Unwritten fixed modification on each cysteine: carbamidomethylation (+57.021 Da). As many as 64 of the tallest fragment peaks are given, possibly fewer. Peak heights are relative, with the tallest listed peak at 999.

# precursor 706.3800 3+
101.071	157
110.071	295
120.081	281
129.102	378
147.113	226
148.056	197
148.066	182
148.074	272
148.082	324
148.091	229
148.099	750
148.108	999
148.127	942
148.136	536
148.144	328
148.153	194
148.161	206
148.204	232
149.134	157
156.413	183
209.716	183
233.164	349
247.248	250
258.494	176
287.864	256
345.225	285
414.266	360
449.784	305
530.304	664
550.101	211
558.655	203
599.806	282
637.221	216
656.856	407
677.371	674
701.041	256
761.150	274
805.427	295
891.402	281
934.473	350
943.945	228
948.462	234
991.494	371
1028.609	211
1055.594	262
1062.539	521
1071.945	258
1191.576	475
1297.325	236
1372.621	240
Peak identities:
345.225  y3+
530.304  y5+
677.371  y6+
805.427  y7+
934.473  y8+
991.494  y9+
1062.539  y10+
1191.576  y11+
1055.594  b9+
656.856  b12++
233.164  a2+
101.071  Imm-Q
120.081  Imm-F
Rank 1: FLRKPNVAEAGEQFGQLGR
ID confidence: high
Mods: none; Formula: C94H149N29O27; Error: +0.2 ppm; Backbone bonds with an ion: 8 of 18; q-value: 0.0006; Species: Homo sapiens; Order not shown by the fragments: F1-A8, G15-Q16, L17-R19

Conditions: The sample was prepared from Homo sapiens. Structural study of the dynactin complex combining cryo-EM with crosslinking mass spectrometry to build models of the shoulder and pointed end. Purified dynactin was crosslinked with BS3, digested, and crosslinked peptides were enriched by strong cation exchange and size exclusion chromatography fractionation before LC-MS/MS; crosslinks support subunit assignment. Sample conditions: run type: fraction series; material: purified dynactin complex from brain; treatment: BS3 crosslinking; dose: 1.5 mM BS3; time: 2 hours crosslinking at 4 °C; extract: strong cation exchange crosslink enrichment; fraction: SCX fractions 22-23. The protease used was trypsin. Which instrument? Orbitrap Fusion Lumos.